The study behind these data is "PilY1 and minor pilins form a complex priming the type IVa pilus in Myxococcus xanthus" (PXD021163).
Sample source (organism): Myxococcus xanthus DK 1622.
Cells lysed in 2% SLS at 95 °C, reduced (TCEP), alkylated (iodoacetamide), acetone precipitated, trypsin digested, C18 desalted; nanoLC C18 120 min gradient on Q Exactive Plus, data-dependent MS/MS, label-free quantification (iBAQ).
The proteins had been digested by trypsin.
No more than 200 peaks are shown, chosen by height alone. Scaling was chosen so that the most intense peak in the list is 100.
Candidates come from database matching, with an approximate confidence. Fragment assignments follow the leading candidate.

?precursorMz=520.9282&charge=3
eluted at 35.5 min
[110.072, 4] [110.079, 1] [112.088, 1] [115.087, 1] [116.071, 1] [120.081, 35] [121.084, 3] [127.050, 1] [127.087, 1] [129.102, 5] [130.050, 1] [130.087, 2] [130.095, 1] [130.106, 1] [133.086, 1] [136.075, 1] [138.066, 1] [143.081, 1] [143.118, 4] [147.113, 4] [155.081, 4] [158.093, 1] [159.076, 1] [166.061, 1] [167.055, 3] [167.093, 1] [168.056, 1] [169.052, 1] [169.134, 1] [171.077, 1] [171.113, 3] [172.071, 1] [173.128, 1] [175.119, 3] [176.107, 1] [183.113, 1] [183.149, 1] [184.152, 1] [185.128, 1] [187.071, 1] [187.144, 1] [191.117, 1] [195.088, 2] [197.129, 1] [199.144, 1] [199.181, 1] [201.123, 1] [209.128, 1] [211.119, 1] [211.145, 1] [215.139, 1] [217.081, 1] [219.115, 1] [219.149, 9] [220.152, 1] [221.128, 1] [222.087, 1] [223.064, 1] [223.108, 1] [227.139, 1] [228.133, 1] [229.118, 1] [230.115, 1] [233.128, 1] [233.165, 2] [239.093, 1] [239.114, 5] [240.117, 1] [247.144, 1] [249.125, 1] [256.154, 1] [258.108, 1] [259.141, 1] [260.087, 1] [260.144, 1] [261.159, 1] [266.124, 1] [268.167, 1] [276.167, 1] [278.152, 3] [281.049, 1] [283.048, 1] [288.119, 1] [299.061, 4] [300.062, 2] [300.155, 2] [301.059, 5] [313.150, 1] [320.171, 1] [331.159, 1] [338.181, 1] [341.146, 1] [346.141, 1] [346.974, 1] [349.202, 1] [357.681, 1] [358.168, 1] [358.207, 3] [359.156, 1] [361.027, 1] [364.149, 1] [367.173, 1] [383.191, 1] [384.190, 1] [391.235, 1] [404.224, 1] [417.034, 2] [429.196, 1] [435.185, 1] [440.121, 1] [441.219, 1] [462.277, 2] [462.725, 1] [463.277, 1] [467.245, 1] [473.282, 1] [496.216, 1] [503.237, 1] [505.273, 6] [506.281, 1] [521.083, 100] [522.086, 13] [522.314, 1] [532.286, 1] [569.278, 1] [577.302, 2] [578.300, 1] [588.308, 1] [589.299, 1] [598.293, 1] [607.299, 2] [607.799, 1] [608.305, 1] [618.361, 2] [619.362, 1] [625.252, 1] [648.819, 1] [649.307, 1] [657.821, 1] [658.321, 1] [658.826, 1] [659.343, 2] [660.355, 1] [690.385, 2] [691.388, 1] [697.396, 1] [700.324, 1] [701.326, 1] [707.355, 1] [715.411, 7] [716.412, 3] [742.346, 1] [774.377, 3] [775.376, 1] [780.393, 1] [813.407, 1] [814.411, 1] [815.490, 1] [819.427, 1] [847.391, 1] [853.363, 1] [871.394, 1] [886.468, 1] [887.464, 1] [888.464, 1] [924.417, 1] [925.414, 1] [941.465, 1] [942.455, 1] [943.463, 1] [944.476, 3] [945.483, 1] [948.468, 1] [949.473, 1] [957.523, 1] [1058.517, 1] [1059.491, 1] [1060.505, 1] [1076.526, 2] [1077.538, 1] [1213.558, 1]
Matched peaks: 147.113 y1 +K, 278.152 y2 +M, 391.235 y3 +L, 462.277 y4 +A, 577.302 y5 +D, 690.385 y6 +L, 819.427 y7 +E, 948.468 y8 +E, 1076.526 y9 +Q, 607.299 y10++ +H, 657.821 y11++ +T, 707.355 y12++ +V, 247.144 b2 +FV, 742.346 b6, 871.394 b7 +E, 129.102 y1-H2O, 130.087 y1-NH3, 260.144 y2-H2O, 1058.517 y9-H2O, 1059.491 y9-NH3, 598.293 y10-H2O++, 648.819 y11-H2O++, 649.307 y11-NH3++, 467.245 b4-H2O, 219.149 a2, 159.076 int(DA-CO), 173.128 int(VT-CO), 183.113 int(VT-H2O), 185.128 int(AL), 187.071 int(DA), 201.123 int(VT), 211.119 int(TH-CO), 229.118 int(LD), 230.115 int(QE-CO), 239.114 int(TH), 258.108 int(QE), 266.124 int(HQ), 300.155 int(LDA), 320.171 int(VTH-H2O), 338.181 int(VTH), 367.173 int(THQ), 429.196 int(ELDA), 496.216 int(THQE), 110.072 Imm-H, 120.081 Imm-F, 121.084 Imm-F M+1, 220.152 a2 M+1, 240.117 int(TH) M+1, 463.277 y4 M+1, 578.300 y5 M+1, 607.799 y10++ M+1, 608.305 y10++ M+2, 658.321 y11++ M+1, 658.826 y11++ M+2, 691.388 y6 M+1, 949.473 y8 M+1, 1077.538 y9 M+1
Interpretation: FVTHQEELDALMK
Match confidence: high, 99%
Other possibilities: none found
Modifications: none; Monoisotopic mass: 1559.7654 Da; Intensity explained: 32%; Cleavages seen: 12 of 12; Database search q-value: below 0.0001; Neutral mass: 1559.763 Da